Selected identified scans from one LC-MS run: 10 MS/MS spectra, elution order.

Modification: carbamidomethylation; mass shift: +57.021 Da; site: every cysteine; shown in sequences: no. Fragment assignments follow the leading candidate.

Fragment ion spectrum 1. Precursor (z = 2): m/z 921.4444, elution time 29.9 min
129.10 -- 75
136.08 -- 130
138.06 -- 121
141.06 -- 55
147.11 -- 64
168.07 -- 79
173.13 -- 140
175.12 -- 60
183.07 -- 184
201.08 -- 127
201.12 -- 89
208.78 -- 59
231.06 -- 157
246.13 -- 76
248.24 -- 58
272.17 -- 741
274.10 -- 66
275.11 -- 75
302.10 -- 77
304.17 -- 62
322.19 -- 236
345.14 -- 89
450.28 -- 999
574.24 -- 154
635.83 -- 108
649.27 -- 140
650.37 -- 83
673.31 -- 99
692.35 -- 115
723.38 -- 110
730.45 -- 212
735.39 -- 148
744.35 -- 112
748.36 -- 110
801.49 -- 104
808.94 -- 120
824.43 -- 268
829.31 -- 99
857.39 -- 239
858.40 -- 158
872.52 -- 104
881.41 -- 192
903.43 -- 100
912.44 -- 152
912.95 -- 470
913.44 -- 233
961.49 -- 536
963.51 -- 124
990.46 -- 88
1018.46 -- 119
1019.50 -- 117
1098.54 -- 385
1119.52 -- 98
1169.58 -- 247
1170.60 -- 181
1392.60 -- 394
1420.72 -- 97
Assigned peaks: y3 450.28; y8 961.49; precursor-NH3 2+ 912.95; b13 1392.60; y9 1098.54; y7 824.43; y10 1169.58; b8 881.41; b5 574.24; precursor-H2O 2+ 912.44; a2 173.13; b9 1018.46; y12 2+ 692.35; b7 744.35; y13-NH3 2+ 748.36; y6 723.38; b6 673.31; b10 1119.52; b2 201.12; y1-H2O 129.10; internal TGD 274.10; y1 147.11
Putative peptide: SLEEDVAHHTTGDFRK
Conf.: 0.99

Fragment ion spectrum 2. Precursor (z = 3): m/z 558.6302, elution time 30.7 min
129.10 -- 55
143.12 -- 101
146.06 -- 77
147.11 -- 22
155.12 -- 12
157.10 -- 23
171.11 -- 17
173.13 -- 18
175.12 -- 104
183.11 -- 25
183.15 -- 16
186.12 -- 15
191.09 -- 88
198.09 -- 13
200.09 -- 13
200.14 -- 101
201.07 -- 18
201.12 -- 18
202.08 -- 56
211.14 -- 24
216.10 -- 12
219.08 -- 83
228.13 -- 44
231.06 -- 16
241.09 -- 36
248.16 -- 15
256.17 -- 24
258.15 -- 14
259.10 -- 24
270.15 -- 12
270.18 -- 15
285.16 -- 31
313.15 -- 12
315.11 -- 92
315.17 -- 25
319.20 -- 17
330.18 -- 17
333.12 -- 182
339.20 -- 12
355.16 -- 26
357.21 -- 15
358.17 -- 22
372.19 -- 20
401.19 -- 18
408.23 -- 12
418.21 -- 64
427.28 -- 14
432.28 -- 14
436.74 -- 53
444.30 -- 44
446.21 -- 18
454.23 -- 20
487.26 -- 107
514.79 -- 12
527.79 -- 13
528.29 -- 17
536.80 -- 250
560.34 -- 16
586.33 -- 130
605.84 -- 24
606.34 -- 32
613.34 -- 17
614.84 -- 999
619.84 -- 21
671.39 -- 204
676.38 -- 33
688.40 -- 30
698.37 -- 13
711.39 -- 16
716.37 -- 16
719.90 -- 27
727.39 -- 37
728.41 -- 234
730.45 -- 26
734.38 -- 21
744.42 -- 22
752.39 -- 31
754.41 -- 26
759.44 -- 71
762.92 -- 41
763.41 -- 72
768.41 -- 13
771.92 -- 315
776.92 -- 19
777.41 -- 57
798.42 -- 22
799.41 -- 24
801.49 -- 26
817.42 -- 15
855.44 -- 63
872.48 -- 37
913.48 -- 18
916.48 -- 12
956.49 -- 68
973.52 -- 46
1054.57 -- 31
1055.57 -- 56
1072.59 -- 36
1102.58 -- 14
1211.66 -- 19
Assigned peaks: y12 2+ 614.84; y15 2+ 771.92; y10 2+ 536.80; y14 2+ 728.41; y13 2+ 671.39; b3 333.12; y11 2+ 586.33; y9 2+ 487.26; y1 175.12; internal IG-CO 143.12; internal NI-CO 200.14; b3-H2O 315.11; a2 191.09; b2 219.08; y15-NH3 2+ 763.41; y9-NH3 956.49; a4 418.21; y8-NH3 855.44; y10-NH3 1055.57; internal SN 202.08; internal GV-CO 129.10; y8 2+ 436.74; y9 973.52; y3 444.30; internal NI 228.13; y15-H2O 2+ 762.92; y8 872.48; y6-NH3 727.39; y10 1072.59; y12-NH3 2+ 606.34; internal NIG 285.16; y14-NH3 2+ 719.90; internal SNI 315.17; internal VT-H2O 183.11; internal GVV 256.17; y12-H2O 2+ 605.84; internal GV 157.10; y7-NH3 798.42; y6 744.42; internal SNIG 372.19; y12-NH3 1211.66; b2-H2O 201.07; internal VT 201.12; internal VT-CO 173.13; b4 446.21; y10-NH3 2+ 528.29; y5-NH3 613.34; internal IG 171.11; internal GVVT 357.21; internal IGV 270.18; y3-NH3 427.28; internal VTG 258.15; y10-H2O 2+ 527.79; y7 2+ 408.23
Putative peptide: MSNIGVVTGANGEIRR
Conf.: 0.99

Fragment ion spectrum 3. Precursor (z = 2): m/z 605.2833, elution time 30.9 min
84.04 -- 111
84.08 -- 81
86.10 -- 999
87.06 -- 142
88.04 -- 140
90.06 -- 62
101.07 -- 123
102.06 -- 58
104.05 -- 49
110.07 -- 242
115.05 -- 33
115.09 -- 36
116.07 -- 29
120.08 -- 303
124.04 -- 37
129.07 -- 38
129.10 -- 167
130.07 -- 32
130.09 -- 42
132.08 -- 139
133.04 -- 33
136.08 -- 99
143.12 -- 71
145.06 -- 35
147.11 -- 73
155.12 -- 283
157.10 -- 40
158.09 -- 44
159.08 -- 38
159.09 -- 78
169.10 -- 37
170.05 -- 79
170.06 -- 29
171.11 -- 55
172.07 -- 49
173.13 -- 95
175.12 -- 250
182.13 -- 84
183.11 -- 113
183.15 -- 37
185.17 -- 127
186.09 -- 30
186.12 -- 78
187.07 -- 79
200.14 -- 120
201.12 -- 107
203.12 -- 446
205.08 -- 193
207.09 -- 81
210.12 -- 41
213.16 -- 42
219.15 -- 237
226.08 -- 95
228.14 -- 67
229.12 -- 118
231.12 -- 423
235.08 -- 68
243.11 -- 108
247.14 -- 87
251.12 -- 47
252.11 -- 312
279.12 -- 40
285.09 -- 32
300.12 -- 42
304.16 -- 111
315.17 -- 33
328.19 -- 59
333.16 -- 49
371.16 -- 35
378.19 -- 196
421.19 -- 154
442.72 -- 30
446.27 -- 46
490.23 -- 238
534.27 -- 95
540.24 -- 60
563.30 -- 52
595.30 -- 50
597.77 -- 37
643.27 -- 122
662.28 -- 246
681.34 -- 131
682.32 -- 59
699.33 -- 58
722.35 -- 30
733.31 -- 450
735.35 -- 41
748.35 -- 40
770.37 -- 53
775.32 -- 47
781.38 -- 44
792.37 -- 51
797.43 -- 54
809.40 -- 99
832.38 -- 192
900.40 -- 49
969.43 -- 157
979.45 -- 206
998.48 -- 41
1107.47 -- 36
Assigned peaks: y7 733.31; a2 203.12; b2 231.12; immonium F 120.08; y1 175.12; y6 662.28; y4 490.23; y9 979.45; b3 378.19; y8 832.38; immonium D 88.04; y2 304.16; immonium E-H2O 84.04; internal VAG 228.14; immonium E 102.06; immonium M 104.05; y1-NH3 158.09
Putative peptide: VMFVAGDGEER
Conf.: 0.99
Probable second peptide in the scan: NQCQFIMDR/2 at m/z 606.27, with b2 243.11; y3 421.19; y4 534.27; y5 681.34; y6 809.40; y7 969.43

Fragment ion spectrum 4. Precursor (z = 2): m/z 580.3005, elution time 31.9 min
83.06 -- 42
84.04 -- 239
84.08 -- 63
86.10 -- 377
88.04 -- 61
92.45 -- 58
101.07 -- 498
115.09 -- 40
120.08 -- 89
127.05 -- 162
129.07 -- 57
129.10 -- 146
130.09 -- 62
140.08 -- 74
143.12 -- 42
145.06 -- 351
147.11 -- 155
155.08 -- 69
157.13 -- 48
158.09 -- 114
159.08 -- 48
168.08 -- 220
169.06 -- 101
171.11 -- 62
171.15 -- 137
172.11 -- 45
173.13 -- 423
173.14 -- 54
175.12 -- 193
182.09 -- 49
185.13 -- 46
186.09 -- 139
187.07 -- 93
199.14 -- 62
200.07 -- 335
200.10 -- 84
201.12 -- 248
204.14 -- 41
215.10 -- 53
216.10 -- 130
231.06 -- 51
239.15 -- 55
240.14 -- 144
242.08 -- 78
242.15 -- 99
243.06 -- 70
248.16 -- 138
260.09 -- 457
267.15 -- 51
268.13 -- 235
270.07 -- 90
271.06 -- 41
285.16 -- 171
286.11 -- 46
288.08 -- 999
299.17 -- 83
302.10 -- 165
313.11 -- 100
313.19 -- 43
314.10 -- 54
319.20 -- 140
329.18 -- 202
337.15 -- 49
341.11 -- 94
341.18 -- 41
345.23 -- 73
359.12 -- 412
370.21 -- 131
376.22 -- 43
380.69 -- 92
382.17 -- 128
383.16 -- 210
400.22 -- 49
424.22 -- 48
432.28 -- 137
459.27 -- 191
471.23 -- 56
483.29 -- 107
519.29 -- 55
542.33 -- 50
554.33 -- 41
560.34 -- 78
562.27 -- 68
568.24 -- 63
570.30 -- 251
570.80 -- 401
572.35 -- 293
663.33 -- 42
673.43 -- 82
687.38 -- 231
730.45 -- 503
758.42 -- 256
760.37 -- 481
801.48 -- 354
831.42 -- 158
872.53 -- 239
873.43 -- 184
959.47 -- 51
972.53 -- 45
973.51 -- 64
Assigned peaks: immonium Q 101.07; y7 760.37; a2 173.13; immonium L/I 86.10; b2 201.12; immonium Q-NH3 84.04; b3 329.18; y1 175.12; y8 831.42; y1-NH3 158.09; y7 2+ 380.69; y5 562.27; y9-H2O 2+ 471.23; y9 959.47; b4 400.22; y6 663.33
Putative peptide: SLQAPTGWSGR
Conf.: 0.90

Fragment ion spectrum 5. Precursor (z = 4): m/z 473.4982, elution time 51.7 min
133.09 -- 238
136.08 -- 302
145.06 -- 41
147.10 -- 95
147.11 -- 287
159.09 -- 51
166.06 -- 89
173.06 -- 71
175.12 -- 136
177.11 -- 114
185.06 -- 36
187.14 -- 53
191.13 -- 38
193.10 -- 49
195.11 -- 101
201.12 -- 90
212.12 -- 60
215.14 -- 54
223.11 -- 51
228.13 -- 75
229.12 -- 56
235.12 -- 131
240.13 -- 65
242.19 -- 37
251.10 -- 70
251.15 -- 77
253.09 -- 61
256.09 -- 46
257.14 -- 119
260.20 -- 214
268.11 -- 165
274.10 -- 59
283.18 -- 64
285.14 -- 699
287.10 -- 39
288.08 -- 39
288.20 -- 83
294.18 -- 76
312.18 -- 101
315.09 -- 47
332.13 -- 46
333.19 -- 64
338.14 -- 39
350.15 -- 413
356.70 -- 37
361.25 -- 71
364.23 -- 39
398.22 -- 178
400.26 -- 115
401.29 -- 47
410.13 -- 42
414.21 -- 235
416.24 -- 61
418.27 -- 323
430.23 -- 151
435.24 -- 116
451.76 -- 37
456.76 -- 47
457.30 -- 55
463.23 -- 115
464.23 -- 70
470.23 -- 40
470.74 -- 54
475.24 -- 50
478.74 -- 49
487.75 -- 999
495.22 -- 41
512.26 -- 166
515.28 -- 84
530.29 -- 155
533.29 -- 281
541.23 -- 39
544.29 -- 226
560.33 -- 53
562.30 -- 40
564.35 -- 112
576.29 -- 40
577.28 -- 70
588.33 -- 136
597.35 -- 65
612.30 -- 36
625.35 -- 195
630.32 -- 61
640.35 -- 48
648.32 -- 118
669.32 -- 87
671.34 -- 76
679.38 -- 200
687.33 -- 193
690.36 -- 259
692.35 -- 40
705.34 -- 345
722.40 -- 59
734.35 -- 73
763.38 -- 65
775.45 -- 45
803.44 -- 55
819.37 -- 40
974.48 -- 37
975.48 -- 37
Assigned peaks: b8 2+ 487.75; b2 285.14; internal PHD 350.15; y7 705.34; y4 418.27; y1 147.11; y5 533.29; y13 2+ 690.36; b9 2+ 544.29; y2 260.20; b5 625.35; y7-H2O 687.33; b3 398.22; b4 512.26; b7 2+ 430.23; internal PH 235.12; a2 257.14; y6 648.32; y4-H2O 400.26; internal IPHD 463.23; y4-NH3 2+ 201.12; y5-H2O 515.28; internal HL 251.15; b12-NH3 2+ 671.34; internal LN 228.13; y3 361.25; internal GD 173.06; internal HD 253.09; y6-H2O 630.32; b6 722.40; internal DGT 274.10; internal DI 229.12; internal TL 215.14; internal TL-CO 187.14; b8-H2O 2+ 478.74; internal DGT-H2O 256.09; internal GD-CO 145.06; y11-H2O 2+ 576.29; internal GDD 288.08; y2-H2O 242.19; b8 isotope 975.48; b8 974.48
Putative peptide: FHLNIPHDIVGDDGTLK
Conf.: 0.99

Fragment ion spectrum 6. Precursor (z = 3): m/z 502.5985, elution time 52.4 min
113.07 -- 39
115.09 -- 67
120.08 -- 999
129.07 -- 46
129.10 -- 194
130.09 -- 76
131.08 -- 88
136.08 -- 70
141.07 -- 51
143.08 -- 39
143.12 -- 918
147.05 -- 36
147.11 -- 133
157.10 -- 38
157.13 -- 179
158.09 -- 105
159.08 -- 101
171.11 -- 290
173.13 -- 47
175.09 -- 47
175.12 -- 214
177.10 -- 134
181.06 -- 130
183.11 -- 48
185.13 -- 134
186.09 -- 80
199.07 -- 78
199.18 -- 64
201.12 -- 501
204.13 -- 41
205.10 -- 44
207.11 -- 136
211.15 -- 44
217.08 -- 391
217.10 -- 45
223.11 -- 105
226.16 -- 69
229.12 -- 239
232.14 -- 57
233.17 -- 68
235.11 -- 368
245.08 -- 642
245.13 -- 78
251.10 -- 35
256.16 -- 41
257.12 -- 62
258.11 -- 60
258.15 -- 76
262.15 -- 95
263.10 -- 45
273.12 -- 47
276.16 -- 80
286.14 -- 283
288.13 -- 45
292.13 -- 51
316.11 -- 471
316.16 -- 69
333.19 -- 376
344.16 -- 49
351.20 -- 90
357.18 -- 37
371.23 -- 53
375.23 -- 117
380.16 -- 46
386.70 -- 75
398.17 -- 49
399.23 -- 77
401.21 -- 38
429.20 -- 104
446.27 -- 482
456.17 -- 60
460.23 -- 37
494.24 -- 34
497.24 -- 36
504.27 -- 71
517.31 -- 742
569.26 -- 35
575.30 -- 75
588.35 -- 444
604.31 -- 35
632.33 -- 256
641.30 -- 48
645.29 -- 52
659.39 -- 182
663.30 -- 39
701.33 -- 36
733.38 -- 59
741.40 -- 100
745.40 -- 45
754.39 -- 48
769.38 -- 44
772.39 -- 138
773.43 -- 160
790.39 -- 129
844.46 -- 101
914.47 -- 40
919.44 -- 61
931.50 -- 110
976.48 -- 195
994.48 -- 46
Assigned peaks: immonium F 120.08; a2 143.12; b2 171.11; b3 286.14; y6 632.33; y10-H2O 976.48; y1-H2O 129.10; b8 773.43; y8-H2O 772.39; y1 147.11; y8 790.39; y3 375.23; b10 931.50; internal AEVE 429.20; y2 276.16; b4 399.23; a3 258.15; y1-NH3 130.09; y8-H2O 2+ 386.70; y5 575.30; y4 504.27; y9-H2O 919.44; internal GAE 258.11; y7 733.38; a4 371.23; y10 994.48; y9-H2O 2+ 460.23; internal GAEV 357.18
Putative peptide: AVDIIGFGTGAEVEK
Conf.: 0.99

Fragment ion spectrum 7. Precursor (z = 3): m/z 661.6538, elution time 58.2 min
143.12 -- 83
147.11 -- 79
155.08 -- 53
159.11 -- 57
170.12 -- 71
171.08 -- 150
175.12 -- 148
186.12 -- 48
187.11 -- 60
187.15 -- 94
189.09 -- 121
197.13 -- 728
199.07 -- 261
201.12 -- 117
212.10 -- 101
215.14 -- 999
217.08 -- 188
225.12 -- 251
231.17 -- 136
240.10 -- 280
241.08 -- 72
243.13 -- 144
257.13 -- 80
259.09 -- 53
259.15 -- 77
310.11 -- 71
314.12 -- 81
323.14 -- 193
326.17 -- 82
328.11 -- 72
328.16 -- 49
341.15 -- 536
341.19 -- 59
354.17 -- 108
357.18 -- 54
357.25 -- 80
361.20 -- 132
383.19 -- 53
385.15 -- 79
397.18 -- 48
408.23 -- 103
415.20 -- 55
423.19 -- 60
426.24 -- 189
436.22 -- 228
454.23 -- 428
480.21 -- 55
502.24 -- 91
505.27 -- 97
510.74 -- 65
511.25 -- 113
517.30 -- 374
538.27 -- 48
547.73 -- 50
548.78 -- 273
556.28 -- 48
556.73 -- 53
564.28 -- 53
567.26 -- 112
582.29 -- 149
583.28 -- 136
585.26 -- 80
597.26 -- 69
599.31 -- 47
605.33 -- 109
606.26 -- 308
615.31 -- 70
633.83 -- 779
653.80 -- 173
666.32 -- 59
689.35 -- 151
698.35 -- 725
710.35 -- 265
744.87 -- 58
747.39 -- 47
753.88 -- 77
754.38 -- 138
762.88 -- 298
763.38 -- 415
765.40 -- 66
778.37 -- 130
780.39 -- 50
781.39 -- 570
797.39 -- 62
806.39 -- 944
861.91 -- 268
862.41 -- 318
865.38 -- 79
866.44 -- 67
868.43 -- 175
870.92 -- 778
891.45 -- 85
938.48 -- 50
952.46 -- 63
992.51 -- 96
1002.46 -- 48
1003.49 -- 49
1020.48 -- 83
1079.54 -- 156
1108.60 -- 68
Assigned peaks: a2 215.14; y13 2+ 806.39; y10 2+ 633.83; y14 2+ 870.92; y11 2+ 698.35; y12 2+ isotope 763.38; y3 517.30; y14-NH3 2+ 862.41; y12 2+ 762.88; y8 2+ 548.78; y14-H2O 2+ 861.91; internal ES-H2O 199.07; b2-H2O 225.12; internal ES 217.08; y11-H2O 2+ 689.35; internal ST-H2O 171.08; y1 175.12; b2 243.13; y12-H2O 2+ isotope 754.38; y2 361.20; y5-NH3 778.37; internal ST 189.09; internal LS 201.12; y9 2+ 605.33; b3-H2O 354.17; y7 2+ 505.27; y7-NH3 992.51; y6-NH3 891.45; y3 2+ 259.15; y12-H2O 2+ 753.88; internal EE-H2O 241.08; y4-NH3 615.31; y13-H2O 2+ 797.39; internal EE 259.09
Putative peptide: EIESEEGLSTLYDRWR
Conf.: 0.99

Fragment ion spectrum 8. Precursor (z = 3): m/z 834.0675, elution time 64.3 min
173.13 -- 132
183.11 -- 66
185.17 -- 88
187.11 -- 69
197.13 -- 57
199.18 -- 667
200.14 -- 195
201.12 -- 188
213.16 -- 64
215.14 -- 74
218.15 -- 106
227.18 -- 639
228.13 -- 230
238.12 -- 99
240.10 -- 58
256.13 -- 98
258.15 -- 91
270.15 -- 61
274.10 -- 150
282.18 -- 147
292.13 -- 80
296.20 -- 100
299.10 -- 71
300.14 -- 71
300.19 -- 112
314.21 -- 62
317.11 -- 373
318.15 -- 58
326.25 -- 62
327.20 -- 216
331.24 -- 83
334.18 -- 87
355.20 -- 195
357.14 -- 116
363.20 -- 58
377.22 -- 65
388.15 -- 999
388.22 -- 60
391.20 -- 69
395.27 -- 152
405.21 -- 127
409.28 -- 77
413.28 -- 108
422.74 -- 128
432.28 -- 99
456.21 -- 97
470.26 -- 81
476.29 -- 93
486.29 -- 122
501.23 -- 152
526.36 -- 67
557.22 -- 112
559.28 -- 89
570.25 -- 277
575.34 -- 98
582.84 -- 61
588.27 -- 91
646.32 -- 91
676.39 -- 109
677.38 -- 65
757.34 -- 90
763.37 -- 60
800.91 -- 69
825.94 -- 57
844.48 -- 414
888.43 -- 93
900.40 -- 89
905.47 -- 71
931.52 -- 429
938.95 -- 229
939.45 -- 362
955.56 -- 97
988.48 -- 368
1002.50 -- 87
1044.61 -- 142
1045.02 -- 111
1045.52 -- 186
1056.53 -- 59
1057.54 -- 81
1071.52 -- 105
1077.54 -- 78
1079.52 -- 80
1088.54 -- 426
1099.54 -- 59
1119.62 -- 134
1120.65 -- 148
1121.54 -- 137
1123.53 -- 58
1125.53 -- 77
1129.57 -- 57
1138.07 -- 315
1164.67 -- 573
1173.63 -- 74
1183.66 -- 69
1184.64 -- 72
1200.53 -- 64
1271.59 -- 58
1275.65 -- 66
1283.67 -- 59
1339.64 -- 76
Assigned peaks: y9 931.52; y8 844.48; y18 2+ 939.45; y10 1044.61; y8 2+ 422.74; y6 676.39; y5 575.34; y2-H2O 258.15; b8 900.40; y11 1173.63; b3-H2O 300.14; y16 2+ 800.91; y20 2+ 1056.53; b3 318.15
Putative peptide: MSVASFYNPGSDAEISPATSLVEK
Conf.: 0.90
Probable second peptide in the scan: LLVSLVTSYRYEGDEVNMTLAK/3 at m/z 834.44, with y2 218.15; b2 227.18; b3 326.25; y3 331.24; b4 413.28; y4 432.28; b5 526.36

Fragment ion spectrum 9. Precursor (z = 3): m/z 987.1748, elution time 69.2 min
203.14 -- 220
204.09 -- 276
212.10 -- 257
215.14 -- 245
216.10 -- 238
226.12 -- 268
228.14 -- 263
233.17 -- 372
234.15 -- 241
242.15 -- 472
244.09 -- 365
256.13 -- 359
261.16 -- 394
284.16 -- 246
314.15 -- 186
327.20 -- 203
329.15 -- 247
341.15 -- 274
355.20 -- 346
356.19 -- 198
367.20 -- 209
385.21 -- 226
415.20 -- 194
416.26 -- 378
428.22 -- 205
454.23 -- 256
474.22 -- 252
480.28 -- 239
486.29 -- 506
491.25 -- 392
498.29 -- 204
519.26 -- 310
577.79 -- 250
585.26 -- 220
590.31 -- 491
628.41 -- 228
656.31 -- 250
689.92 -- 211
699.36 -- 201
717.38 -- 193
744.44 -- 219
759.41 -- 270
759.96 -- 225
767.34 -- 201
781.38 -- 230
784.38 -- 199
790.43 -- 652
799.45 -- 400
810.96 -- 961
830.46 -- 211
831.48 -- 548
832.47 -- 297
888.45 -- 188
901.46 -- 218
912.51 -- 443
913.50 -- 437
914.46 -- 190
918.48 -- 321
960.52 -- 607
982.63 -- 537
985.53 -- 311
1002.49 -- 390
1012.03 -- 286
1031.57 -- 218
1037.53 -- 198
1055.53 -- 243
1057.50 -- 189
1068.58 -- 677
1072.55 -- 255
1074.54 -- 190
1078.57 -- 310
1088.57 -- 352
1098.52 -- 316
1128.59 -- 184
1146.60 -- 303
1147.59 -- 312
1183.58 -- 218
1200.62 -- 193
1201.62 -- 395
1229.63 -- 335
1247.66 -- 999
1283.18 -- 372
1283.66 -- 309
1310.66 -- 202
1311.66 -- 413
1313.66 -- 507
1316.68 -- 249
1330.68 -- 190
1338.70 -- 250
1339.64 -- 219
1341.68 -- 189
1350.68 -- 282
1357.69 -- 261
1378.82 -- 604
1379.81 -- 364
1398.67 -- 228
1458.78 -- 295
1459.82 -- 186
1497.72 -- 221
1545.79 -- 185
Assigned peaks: y11 1247.66; y7 790.43; y5 590.31; b7 799.45; y4 491.25; y11-H2O 1229.63; y8 918.48; y10 isotope 1147.59; y10 1146.60; y25-H2O 2+ 1350.68; y4-NH3 474.22; y2 234.15; b26-NH3 2+ 1398.67; y8-NH3 901.46; b11-NH3 1183.58; y9 1031.57; b11 1200.62; y10-H2O 1128.59
Putative peptide: KIEELSVANESLADNVTDLQSIVQESK
Conf.: 0.90

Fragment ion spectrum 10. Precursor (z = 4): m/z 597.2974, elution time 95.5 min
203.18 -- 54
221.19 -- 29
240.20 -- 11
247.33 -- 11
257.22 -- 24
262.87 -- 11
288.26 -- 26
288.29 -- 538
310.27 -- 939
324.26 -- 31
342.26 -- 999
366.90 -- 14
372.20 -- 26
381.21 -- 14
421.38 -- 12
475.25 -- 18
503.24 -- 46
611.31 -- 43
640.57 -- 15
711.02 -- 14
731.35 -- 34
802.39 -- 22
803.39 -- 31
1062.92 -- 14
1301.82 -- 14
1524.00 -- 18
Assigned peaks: b4 503.24; y5 611.31; b6 731.35; b13 2+ 803.39; b3 372.20; b7 802.39; a4 475.25; y3 381.21
Putative peptide: RQSMLDAIEREFEAVTESFK
Conf.: 0.90

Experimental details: Conditions of this sample: organism: Arabidopsis thaliana; strain: Columbia; material: submerged culture medium; genotype: wild type; medium: B5 liquid medium with 1% sucrose; extract: Lys-C/trypsin digest. Cleavage enzyme: trypsin. Spectra from Q Exactive, fragmentation method HCD.